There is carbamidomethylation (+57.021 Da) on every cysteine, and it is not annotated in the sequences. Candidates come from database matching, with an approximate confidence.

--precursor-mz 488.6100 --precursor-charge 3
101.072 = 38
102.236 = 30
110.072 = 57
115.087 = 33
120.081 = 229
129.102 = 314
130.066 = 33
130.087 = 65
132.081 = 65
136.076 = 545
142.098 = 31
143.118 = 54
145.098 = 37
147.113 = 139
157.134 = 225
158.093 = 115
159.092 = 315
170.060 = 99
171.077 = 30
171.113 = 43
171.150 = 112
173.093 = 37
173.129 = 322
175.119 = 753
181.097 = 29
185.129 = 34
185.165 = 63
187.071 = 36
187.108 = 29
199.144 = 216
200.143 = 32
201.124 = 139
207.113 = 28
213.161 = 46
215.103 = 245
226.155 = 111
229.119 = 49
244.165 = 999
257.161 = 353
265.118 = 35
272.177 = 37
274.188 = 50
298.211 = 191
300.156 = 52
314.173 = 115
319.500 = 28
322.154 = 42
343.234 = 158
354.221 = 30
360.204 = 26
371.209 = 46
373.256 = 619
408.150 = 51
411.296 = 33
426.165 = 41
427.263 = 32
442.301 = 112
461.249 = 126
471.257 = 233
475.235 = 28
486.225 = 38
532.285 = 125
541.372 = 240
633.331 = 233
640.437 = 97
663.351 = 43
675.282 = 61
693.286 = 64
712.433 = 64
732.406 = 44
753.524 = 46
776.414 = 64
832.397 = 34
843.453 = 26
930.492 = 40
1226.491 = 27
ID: QSGSTYSLVVVVPK - 99%
Modifications: none
Molecular formula: C66H110N16O21
Precursor error: +3.4 ppm
Bond coverage: 7 of 13
Protein's organism: Verticillium dahliae
Measured neutral mass: 1462.808 Da
Order not shown by the fragments: Q1-S7
Fragment annotation:
101.07: a1
129.10: y1-H2O
130.09: y1-NH3
136.08: immonium Y
147.11: y1
226.16: y2-H2O
244.17: y2
298.21: int VVV
343.23: y3
411.30: int LVVV
442.30: y4
541.37: y5
640.44: y6
693.29: b7-H2O
732.41: precursor^2
753.52: y7

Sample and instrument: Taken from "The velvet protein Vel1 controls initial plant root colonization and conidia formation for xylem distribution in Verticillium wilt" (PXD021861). Species of origin: Verticillium dahliae JR2. Conditions of this sample: strain: JR2; material: mycelium; medium: potato dextrose medium; time: 72 h growth; extract: GFP-Trap affinity pull-down. The protein sample was treated with trypsin for digestion. Instrument of acquisition: Q Exactive HF. Peaks come from MaxQuant's processed lists, in which most multiply charged fragments are given as 1+.